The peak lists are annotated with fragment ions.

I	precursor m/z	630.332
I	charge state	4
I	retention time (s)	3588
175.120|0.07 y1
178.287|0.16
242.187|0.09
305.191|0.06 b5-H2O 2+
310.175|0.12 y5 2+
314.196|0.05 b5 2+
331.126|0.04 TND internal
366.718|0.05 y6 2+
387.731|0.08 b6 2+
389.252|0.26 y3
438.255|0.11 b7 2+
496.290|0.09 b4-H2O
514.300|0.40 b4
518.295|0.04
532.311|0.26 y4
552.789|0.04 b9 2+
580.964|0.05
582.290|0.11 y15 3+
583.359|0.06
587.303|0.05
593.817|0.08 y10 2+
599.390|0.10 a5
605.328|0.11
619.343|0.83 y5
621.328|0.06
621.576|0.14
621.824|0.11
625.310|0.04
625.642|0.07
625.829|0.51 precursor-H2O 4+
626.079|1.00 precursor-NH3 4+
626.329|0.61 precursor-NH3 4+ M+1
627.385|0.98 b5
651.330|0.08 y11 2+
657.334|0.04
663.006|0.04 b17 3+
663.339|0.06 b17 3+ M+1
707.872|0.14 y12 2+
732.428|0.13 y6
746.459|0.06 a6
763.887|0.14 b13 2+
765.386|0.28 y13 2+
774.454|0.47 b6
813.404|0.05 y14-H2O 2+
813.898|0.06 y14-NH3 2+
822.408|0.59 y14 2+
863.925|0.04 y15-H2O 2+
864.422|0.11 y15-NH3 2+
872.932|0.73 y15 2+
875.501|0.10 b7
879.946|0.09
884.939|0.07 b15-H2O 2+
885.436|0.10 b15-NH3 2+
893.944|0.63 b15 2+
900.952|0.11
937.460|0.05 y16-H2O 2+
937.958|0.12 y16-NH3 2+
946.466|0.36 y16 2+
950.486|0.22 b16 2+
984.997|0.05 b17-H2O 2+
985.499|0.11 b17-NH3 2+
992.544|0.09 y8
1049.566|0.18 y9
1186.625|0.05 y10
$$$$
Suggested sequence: RIE[+14.0157]TLFTNDLDHGPYISE[+14.0157]TLR, 55% / R[+14.0157]IETLFTNDLDHGPYISE[+14.0157]TLR, 30%
Source protein: DNA-directed RNA polymerase subunit beta (rpoB, P0A8V4) | Location: 332-352 | Taxon: Escherichia coli

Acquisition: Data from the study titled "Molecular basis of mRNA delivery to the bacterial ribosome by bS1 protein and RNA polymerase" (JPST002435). Sample origin: Escherichia coli. The protease used was trypsin. Note that the data were acquired on Orbitrap Fusion Lumos with HCD fragmentation.